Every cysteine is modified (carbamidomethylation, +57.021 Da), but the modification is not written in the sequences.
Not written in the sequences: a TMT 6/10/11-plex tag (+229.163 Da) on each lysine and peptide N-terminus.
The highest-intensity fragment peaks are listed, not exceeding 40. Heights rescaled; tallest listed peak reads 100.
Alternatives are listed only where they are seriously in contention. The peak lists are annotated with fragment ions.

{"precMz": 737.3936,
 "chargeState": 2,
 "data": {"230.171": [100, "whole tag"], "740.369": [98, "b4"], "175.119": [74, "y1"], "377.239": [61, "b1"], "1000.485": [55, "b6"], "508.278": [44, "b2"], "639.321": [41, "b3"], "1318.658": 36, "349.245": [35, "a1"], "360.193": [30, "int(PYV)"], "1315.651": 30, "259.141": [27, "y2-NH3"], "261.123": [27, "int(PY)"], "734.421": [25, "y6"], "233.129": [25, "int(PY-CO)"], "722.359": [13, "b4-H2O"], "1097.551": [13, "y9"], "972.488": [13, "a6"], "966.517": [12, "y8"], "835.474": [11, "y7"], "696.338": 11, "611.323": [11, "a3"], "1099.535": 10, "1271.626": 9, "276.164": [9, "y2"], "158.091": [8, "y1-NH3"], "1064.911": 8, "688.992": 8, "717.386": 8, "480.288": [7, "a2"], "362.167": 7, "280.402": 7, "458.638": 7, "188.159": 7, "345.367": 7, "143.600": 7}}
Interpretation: FMMTPYVVTR
Probability: 99%
PTMs: only the fixed ones
Formula: C65[13C]4H109N14[15N]O16S2
Monoisotopic mass: 1472.7723 Da
Share of listed intensity explained: 82%
Termini: one end was not made by the enzyme

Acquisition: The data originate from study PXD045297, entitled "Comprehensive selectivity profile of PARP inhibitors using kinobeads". The specimen is from Homo sapiens. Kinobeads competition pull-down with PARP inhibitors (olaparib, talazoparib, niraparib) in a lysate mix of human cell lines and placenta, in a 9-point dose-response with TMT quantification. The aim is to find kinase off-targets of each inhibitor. Conditions of this sample: material: lysate mix of HEK293, K-562, HepG2 cells and placenta; method: kinobeads pull-down, TMT labelled. The digesting enzyme was trypsin.